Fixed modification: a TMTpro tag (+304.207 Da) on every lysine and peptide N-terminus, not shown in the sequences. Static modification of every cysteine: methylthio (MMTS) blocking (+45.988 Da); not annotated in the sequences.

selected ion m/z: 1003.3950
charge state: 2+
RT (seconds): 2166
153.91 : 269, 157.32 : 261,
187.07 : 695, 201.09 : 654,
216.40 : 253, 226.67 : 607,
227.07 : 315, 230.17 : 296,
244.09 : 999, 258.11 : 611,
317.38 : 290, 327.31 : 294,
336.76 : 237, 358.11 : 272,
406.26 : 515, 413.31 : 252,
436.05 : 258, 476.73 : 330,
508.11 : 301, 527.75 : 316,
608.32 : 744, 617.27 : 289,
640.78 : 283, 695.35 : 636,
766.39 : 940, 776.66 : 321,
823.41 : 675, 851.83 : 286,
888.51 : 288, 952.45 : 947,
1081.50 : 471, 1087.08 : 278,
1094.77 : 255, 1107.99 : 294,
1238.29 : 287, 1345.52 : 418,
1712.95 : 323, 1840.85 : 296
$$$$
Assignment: TSDSAGEECDAAEGAEN (prob. 99%)
PTMs: only the fixed ones
Chemical formula: C70[13C]7H121N19[15N]2O37S2
Calculated mass: 2004.7849 Da
Bond coverage: 8 of 16
Protein match: 14-3-3 protein theta (YWHAQ, P27348)
Species: Homo sapiens
Neutral mass: 2004.775 Da
Termini: one end was not made by the enzyme
Stretches of unproven order: S2-D3, C9-D10, A11-N17
Identified fragments:
* 244.09 = y2-H2O
* 952.45 = b7
* 766.39 = b5
* 608.32 = b3
* 823.41 = b6
* 695.35 = b4
* 258.11 = int(AGE)
* 406.26 = b1
* 1081.50 = b8
* 1345.52 = b10

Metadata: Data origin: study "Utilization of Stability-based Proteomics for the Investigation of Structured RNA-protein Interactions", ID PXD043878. The sample comes from Homo sapiens. The sample: strain: LNCaP; material: nuclear lysate. Cleaved with trypsin. Instrument used: Orbitrap Exploris 480. Fragmentation used: HCD.